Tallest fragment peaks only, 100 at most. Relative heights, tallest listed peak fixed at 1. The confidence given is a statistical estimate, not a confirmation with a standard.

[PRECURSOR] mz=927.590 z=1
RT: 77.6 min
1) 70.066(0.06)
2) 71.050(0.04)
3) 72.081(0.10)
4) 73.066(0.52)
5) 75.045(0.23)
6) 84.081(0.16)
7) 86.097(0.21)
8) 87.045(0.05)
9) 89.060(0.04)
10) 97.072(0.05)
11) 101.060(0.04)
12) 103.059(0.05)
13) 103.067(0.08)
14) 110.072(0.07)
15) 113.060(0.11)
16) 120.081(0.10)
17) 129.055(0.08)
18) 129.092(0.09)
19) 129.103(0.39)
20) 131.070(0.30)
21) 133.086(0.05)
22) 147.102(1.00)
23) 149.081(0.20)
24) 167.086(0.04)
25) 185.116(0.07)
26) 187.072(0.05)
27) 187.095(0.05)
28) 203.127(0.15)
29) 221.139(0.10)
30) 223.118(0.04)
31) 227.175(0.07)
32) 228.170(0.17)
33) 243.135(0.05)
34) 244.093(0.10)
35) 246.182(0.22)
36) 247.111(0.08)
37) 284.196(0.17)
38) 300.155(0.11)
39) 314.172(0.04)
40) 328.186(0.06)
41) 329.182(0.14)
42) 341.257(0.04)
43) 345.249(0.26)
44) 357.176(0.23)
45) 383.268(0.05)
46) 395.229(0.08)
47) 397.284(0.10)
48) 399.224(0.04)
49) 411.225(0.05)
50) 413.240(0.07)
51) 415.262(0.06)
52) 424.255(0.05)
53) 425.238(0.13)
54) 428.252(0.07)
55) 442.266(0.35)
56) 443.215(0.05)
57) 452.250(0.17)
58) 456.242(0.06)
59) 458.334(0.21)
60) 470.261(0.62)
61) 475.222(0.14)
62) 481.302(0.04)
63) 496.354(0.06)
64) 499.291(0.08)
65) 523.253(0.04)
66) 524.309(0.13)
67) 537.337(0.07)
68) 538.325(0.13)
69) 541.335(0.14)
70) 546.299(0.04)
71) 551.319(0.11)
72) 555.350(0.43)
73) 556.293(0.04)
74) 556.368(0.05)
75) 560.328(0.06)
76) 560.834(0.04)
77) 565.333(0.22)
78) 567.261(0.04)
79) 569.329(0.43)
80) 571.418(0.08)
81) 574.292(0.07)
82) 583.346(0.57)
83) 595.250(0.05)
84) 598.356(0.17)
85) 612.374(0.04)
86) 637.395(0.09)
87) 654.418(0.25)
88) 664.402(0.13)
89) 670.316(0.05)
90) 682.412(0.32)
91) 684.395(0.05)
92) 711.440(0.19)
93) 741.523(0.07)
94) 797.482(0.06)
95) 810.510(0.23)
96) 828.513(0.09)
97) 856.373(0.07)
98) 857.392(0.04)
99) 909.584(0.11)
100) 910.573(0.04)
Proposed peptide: GEGLLIVKV
Match confidence: 98%
Calculated monoisotopic mass: 926.5801 Da | Cleavages seen: 7 of 8 | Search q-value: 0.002 | Protein match: Zinc finger protein 213 (ZNF213, O14771) | Neutral mass: 926.583 Da | Order not fixed by the main ion series: G1-E2
Interpreted peaks: 72.081 (Imm-V), 84.081 (Imm-K-17), 86.097 (Imm-L/I), 187.072 (b2), 228.170 (y2-18), 244.093 (b3), 246.182 (y2), 284.196 (GLL internal), 300.155 (EGL internal), 329.182 (a4), 341.257 (IVK internal), 345.249 (y3), 357.176 (b4), 397.284 (GLLI internal), 413.240 (EGLL internal), 442.266 (a5), 452.250 (b5-18), 458.334 (y4), 470.261 (b5), 555.350 (a6), 565.333 (b6-18), 571.418 (y5), 583.346 (b6), 654.418 (a7), 664.402 (b7-18), 682.412 (b7), 741.523 (y7), 810.510 (b8), 909.584 (prec-18)

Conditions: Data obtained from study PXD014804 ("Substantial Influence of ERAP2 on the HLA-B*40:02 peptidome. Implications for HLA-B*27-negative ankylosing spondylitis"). Sample origin: Homo sapiens. Sample conditions: strain: HMy2.C1R transfected with HLA-B*40:02; material: B lymphoblastoid cells; extract: HLA class I-bound peptides (W6/32 immunoaffinity, acid elution). Data were acquired on peptides that had not been treated with a protease. The instrument was Q Exactive, and the fragmentation method was HCD.